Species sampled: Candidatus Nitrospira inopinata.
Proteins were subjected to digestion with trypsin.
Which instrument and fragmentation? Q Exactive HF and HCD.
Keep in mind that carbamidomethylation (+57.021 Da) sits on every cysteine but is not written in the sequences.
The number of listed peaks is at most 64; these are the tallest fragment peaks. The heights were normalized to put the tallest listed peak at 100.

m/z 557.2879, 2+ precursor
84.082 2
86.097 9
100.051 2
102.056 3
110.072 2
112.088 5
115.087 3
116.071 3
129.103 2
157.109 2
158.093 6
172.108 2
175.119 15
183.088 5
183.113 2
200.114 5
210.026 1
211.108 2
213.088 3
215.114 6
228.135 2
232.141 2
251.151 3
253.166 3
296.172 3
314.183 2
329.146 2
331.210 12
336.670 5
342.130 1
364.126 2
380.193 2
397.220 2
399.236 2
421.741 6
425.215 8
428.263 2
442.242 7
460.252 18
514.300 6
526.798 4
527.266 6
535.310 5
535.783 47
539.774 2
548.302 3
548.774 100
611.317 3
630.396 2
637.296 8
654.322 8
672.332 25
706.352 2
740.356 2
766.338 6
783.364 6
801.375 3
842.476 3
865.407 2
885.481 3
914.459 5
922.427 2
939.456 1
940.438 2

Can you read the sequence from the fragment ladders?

With m/z 557.2879 and charge 2+, the precursor has a neutral mass of 1112.561 Da.

y series | from C-terminus | start H2O + H+ (19.018):
y1 175.119: +156.101 = R
y2 232.141: +57.022 = G
y3 331.210: +99.069 = V
y4 460.252: +129.042 = E
y6 672.332: +212.080 = a gap that may be D + P (this step gives no order)
y7 801.375: +129.043 = E
y8 914.459: +113.084 = L/I
Delta (MH+ - last y): 199.11 = a gap that may be A + Q (this step gives no order)

The b series goes from the N-terminus, and its starting value is a proton (1.007):
b? 200.114: +199.107 = a gap that may be A + Q (this step gives no order)
b? 442.242: +242.128 = a gap that may be E + L/I, or K + N (this step gives no order)
b? 654.322: +212.080 = a gap that may be D + P (this step gives no order)
b? 783.364: +129.042 = E
b? 939.456: +156.092 = a gap that may be R, or G + V (this step gives no order)
What is left from the last b ion to MH+ less water: 156.10 = R

That gives [199.107]LE[212.080]EVGR; these steps do not settle the rest. I and L are not distinguished.

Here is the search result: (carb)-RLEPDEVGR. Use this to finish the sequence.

(carb)-R accounts for the 199.107 gap (calc. 199.107).
PD accounts for the 212.080 gap (calc. 212.080).
Whole peptide: calculated 1112.557 Da, measured 1112.561.

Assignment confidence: 0.90
Assignments: 86.097 = imm. L/I | 102.056 = imm. E | 112.088 = imm. R-17 | 157.109 = y1-18 | 158.093 = y1-17 | 175.119 = y1 | 200.114 = b1 | 213.088 = internal-PD | 215.114 = y2-17 | 232.141 = y2 | 296.172 = b2-17 | 314.183 = y3-17 | 331.210 = y3 | 336.670 = y6^2 | 342.130 = internal-EPD | 425.215 = b3-17 | 442.242 = b3 | 460.252 = y4 | 548.774 = precursor-17^2 | 637.296 = b5-17 | 654.322 = b5 | 672.332 = y6 | 766.338 = b6-17 | 783.364 = b6 | 801.375 = y7 | 865.407 = b7-17 | 914.459 = y8 | 922.427 = b8-17 | 939.456 = b8